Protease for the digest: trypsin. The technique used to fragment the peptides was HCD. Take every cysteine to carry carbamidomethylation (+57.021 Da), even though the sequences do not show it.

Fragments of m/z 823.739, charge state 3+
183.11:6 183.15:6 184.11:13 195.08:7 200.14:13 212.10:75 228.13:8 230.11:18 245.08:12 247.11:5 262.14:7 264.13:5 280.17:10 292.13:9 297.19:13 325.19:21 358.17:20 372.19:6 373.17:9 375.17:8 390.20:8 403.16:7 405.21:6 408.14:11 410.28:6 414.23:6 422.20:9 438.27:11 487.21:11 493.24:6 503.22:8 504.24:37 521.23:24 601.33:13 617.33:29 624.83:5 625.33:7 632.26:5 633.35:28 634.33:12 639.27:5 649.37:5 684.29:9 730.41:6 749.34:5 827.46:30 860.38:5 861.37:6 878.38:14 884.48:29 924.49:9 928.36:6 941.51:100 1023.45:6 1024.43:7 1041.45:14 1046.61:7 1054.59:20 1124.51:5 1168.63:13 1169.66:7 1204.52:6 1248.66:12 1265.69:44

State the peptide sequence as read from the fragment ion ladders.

The precursor is at m/z 823.739, its charge is 3+, and its neutral mass is 2468.195 Da.

Reading from the C-terminal end, the y series starts at water plus a proton (19.018):
y2 262.14: +243.12 = perhaps D + K, or R + S (order unknown)
y3 390.20: +128.06 = Q
y4 504.24: +114.04 = N
y5 617.33: +113.09 = L/I
y6 730.41: +113.08 = L/I
y7 827.46: +97.05 = P
y8 884.48: +57.02 = G
y9 941.51: +57.03 = G
y10 1054.59: +113.08 = L/I
y11 1168.63: +114.04 = N
y12 1265.69: +97.06 = P
Last y ion to MH+: 1203.51 = a gap that this step does not resolve

The b-ion series, read from the N-terminus, with a start of 1.007 (one proton):
b2 230.11: +229.10 = perhaps Q + T (order unknown)
b3 358.17: +128.06 = Q
b4 521.23: +163.06 = Y
b6 749.34: +228.11 = perhaps D + L/I, or E + V, or M + P (order unknown)
b7 878.38: +129.04 = E
b8 1041.45: +163.07 = Y
b9 1204.52: +163.07 = Y

Putting the steps together: <229.10>QY<228.11>EYYPNLGGPLLNQ<243.12>. This is not a full sequence. Mass does not tell L from I, so L stands for either.

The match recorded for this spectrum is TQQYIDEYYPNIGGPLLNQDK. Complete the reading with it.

The gap of 229.10 is TQ, calculated 229.106.
The gap of 228.11 is ID, calculated 228.111.
The gap of 243.12 is DK, calculated 243.122.
Its calculated mass is 2468.186 Da, and the precursor gives 2468.195.

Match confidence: very strong, 99%
Explained peaks:
262.14  y2
390.20  y3
504.24  y4
617.33  y5
730.41  y6
827.46  y7
414.23  y7^2
884.48  y8
941.51  y9
1054.59  y10
1168.63  y11
1265.69  y12
633.35  y12^2
230.11  b2
358.17  b3
521.23  b4
749.34  b6
878.38  b7
1041.45  b8
1204.52  b9
372.19  y3-H2O
373.17  y3-NH3
487.21  y4-NH3
924.49  y9-NH3
1248.66  y12-NH3
624.83  y12-NH3^2
212.10  b2-H2O
503.22  b4-H2O
860.38  b7-H2O
861.37  b7-NH3
1023.45  b8-H2O
1024.43  b8-NH3
493.24  a4
200.14  internal-NI-CO
228.13  internal-NI
245.08  internal-DE
264.13  internal-QY-CO
292.13  internal-QY
325.19  internal-PNI
375.17  internal-YPN
405.21  internal-QYI
408.14  internal-DEY
438.27  internal-PLLN
625.33  y12-NH3^2+i